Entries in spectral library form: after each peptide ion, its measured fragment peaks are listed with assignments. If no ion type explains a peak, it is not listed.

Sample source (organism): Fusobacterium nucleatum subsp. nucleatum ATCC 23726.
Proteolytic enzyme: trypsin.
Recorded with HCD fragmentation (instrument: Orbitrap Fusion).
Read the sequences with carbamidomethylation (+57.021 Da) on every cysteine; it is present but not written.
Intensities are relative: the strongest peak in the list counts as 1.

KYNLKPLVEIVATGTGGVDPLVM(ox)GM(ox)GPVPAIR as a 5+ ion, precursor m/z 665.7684
175.118 0.12 = y1+
183.148 0.14 = int(PL-CO)
211.144 0.20 = int(PL)
228.650 0.11 = y4++
310.212 0.12 = int(PLV)
326.172 0.19 = int(DPL)
329.146 0.08 = int(GGVD)
359.239 0.05 = y3+
425.241 0.08 = int(VDPL)
439.260 0.14 = y4-NH3+
456.294 1.00 = y4+
519.294 0.14 = b4+
543.321 0.09 = b9++
599.866 0.17 = b10++
635.385 0.10 = y6-NH3+
647.379 0.19 = b5+
649.394 0.19 = b11++
652.414 0.29 = y6+
684.919 0.13 = b12++
685.383 0.44 = y13++
709.437 0.53 = y7+
726.432 0.05 = b6-H2O+
735.440 0.06 = b13++
735.941 0.06 = b13++ isotope
742.890 0.05 = y14++
849.491 0.22 = y9-CH4SO+
856.472 0.06 = y8+
862.491 0.11 = b17-H2O++
871.495 0.10 = b17++
913.495 0.29 = y9+
956.597 0.05 = b8+
969.536 0.15 = b19-H2O++
996.530 0.22 = y10-CH4SO+
1060.530 0.25 = y10+
1085.640 0.06 = b9+
1095.602 0.09 = y11-CH4SO+
1159.601 0.09 = y11+
1198.719 0.06 = b10+
1297.791 0.08 = b11+
Estimated confidence: 99%